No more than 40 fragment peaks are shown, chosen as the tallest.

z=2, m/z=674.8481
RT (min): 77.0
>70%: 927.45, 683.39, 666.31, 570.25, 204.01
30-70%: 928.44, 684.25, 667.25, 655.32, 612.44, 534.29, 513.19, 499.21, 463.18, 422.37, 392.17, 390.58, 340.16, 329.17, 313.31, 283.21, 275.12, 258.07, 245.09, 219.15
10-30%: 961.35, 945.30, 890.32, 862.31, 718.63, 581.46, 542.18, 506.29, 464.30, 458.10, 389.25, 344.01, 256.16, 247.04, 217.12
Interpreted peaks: 927.45 b10, 683.39 b8, 204.01 y2, 570.25 b7, 928.44 b10 13C, 684.25 b8 13C, 313.31 b4, 275.12 y3, 513.19 b6, 256.16 b3
Peptide candidates:
* AIAGEAGLPFFAAN, 99%
Mods: none | Elemental formula: C63H93N15O18 | Calculated monoisotopic mass: 1347.6823 Da | Precursor error: -0.5 ppm | Matched intensity: 35% | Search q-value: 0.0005 | Neutral mass: 1347.682 Da

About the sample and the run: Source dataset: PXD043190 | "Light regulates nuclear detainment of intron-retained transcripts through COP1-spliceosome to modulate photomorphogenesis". Material from Arabidopsis thaliana was analysed. Recorded for this sample: genotype: DCS5 overexpression (YFP tag); treatment: immunoprecipitation bait DCS5 (YFP tag). Cleaved with trypsin. The mass spectrometer used was Orbitrap Fusion, with HCD as the fragmentation method. Fragments were measured at unit resolution, so match them within 0.5 m/z.